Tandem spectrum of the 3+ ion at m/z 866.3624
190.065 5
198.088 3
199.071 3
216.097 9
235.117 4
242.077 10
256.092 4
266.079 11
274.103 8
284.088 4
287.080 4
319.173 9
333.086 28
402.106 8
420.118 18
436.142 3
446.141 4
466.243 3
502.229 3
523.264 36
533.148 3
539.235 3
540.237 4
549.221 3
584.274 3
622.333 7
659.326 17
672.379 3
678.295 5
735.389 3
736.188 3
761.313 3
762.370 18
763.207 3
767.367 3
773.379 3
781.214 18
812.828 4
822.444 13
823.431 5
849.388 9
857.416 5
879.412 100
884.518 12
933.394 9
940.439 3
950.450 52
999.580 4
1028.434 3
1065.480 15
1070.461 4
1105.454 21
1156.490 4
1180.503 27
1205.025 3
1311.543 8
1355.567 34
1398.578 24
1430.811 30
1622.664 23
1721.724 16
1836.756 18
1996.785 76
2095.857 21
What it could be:
1. ATNTNVC[Carbamidomethyl]DVTSGFC[Carbamidomethyl]HC[Carbamidomethyl]NPGWSGR (confidence 0.99)
Mods: carbamidomethylation on C7, carbamidomethylation on C14 and carbamidomethylation on C16; Chemical formula: C105H157N35O37S3; Mass error: +0.5 ppm; Source protein: Multiple epidermal growth factor-like domains protein 6 (NEMVEDRAFT_v1g188423, A7SD81); Residues: 298-320; Protein's organism: Nematostella vectensis; Observed mass: 2596.065 Da
Peak identities: 319.173 -> y3, 502.229 -> b5, 659.326 -> y6, 933.394 -> y8, 1070.461 -> y9, 1105.454 -> y19++, 1622.664 -> y14, 1721.724 -> y15, 1836.756 -> y16, 1996.785 -> y17, 2095.857 -> y18

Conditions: The sample was prepared from Nematostella vectensis. Proteolytic enzyme: trypsin. Data acquired on Q Exactive. These are deconvoluted peaks, so an ion of higher charge, the precursor included, can appear at its 1+ m/z.